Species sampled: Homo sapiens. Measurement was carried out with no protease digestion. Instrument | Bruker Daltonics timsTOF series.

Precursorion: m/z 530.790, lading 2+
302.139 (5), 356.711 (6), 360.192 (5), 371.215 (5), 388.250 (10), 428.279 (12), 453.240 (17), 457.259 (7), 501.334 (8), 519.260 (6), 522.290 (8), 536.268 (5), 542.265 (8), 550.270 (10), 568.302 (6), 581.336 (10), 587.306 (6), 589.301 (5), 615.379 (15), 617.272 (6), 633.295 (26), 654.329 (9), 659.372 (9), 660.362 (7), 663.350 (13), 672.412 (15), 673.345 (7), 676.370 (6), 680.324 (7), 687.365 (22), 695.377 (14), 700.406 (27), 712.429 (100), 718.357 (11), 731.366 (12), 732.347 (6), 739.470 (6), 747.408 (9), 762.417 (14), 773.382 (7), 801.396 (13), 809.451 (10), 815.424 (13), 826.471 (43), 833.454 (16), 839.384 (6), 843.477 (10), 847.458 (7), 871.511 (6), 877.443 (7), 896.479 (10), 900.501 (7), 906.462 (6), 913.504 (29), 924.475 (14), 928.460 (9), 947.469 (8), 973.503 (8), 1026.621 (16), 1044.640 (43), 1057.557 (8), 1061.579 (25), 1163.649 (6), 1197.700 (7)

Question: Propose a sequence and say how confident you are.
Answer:
- FSNPNIQKI [99%]

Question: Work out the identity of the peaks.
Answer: 712.429 [y6], 826.471 [y7], 913.504 [y8], 453.240 [PNIQ internal], 615.379 [y5], 801.396 [b7], 809.451 [y7-NH3], 388.250 [y3], 581.336 [PNIQK internal], 896.479 [y8-NH3], 501.334 [y4], 522.290 [precursor-NH3^2], 773.382 [a7], 673.345 [b6], 457.259 [y8^2], 356.711 [y6^2], 371.215 [y3-NH3]